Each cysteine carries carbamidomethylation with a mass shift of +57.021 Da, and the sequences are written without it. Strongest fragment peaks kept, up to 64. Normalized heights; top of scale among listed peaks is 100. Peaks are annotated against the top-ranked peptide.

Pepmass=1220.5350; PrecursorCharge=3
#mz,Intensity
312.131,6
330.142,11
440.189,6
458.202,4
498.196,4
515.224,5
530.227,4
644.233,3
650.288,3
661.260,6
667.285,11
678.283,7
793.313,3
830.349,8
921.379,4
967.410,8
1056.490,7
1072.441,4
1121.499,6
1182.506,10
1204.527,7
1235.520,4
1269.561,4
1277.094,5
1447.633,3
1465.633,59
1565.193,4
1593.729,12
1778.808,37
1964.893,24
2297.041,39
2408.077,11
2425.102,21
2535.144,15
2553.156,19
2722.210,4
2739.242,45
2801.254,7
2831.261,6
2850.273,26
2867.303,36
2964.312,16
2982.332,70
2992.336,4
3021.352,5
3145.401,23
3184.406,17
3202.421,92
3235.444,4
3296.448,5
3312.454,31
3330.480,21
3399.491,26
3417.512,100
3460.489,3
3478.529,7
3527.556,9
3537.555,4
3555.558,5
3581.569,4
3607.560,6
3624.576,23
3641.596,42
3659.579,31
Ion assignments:
ion	m/z
b3-H2O	312.131
b3	330.142
b4-H2O	440.189
b4	458.202
b5-NH3	498.196
b5	515.224
y4	530.227
a6	650.288
b6-NH3	661.260
y5	667.285
b6	678.283
b7	793.313
y6	830.349
b8	921.379
y7	967.410
y16++	1056.490
y9	1182.506
y19-NH3++	1204.527
b10	1235.520
y20++	1277.094
y11-H2O	1447.633
y11	1465.633
y12	1593.729
y14	1778.808
y15	1964.893
y18	2297.041
y19-NH3	2408.077
y19	2425.102
y20-H2O	2535.144
y20	2553.156
y21-NH3	2722.210
y21	2739.242
y22-NH3	2850.273
y22	2867.303
y23-H2O	2964.312
y23	2982.332
y24	3145.401
y25-H2O	3184.406
y25	3202.421
y26-H2O	3312.454
y26	3330.480
y27-H2O	3399.491
y27	3417.512
b28-H2O	3460.489
b28	3478.529
y28-H2O	3527.556
Proposed sequence: NQSQGYN(deam)QWQQGQFWGQKPWSQHYHQGYY
Conf.: almost certain
Precursor mass error: +0.1 ppm
Matched intensity: 84%
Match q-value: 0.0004
Protein's organism: Homo sapiens
Measured neutral mass: 3658.583 Da
Stretches of unproven order: N1-Q2, G12-Q13, G16-Q17, P19-W20, S21-Q22, Q26-Y28

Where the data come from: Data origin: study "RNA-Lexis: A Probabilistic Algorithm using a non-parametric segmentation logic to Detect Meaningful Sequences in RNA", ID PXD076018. The sample was sourced from Homo sapiens. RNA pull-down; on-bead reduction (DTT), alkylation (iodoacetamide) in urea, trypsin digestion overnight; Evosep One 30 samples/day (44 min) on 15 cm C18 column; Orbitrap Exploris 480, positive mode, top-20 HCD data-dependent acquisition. The protein sample was treated with trypsin for digestion. MS used: Orbitrap Exploris 480. Fragment peaks have been charge-reduced to 1+ wherever their charge could be determined.